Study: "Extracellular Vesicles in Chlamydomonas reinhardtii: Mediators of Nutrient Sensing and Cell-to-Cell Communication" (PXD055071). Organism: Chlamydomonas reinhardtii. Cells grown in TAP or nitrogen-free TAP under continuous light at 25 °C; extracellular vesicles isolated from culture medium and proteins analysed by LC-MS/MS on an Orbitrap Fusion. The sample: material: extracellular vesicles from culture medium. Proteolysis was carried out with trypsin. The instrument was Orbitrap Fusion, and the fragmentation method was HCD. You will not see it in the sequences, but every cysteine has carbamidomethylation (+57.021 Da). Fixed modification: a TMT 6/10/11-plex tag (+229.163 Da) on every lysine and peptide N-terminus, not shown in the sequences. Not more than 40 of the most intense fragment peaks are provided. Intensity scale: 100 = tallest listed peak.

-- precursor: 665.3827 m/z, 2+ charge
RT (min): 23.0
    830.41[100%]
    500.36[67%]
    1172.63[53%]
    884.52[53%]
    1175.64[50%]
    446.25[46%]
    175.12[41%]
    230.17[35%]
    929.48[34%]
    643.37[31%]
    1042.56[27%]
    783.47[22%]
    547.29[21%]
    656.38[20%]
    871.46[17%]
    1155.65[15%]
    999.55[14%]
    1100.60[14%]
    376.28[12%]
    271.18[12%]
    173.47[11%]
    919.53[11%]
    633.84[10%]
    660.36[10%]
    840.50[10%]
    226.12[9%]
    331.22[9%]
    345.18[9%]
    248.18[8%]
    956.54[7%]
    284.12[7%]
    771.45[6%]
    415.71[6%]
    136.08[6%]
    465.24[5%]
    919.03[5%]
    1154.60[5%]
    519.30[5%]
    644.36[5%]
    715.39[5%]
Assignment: TDTPADVLLR (0.99)
Elemental formula: C55[13C]4H101N14[15N]O19; Monoisotopic mass: 1328.7503 Da; Share of listed intensity explained: 64%; Source protein: Phosphodiesterase (CHLRE_02g109100v5, A0A2K3E2U1); Species: Chlamydomonas reinhardtii
Peak identities:
    830.41[100%] (b6)
    500.36[67%] (y4)
    1172.63[53%] (none)
    884.52[53%] (y8)
    1175.64[50%] (none)
    446.25[46%] (b2)
    175.12[41%] (y1)
    230.17[35%] (intact tag)
    929.48[34%] (b7)
    643.37[31%] (none)
    1042.56[27%] (b8)
    783.47[22%] (y7)
    547.29[21%] (b3)
    656.38[20%] (precursor-H2O++)
    871.46[17%] (none)
    1155.65[15%] (b9)
    999.55[14%] (y9)
    1100.60[14%] (none)
    376.28[12%] (none)
    271.18[12%] (y2-NH3)
    173.47[11%] (none)
    919.53[11%] (none)
    633.84[10%] (none)
    660.36[10%] (none)
    840.50[10%] (none)
    226.12[9%] (none)
    331.22[9%] (b1)
    345.18[9%] (none)
    248.18[8%] (none)
    956.54[7%] (none)
    284.12[7%] (int PAD)
    771.45[6%] (none)
    415.71[6%] (none)
    136.08[6%] (none)
    465.24[5%] (none)
    919.03[5%] (none)
    1154.60[5%] (none)
    519.30[5%] (a3)
    644.36[5%] (none)
    715.39[5%] (b5)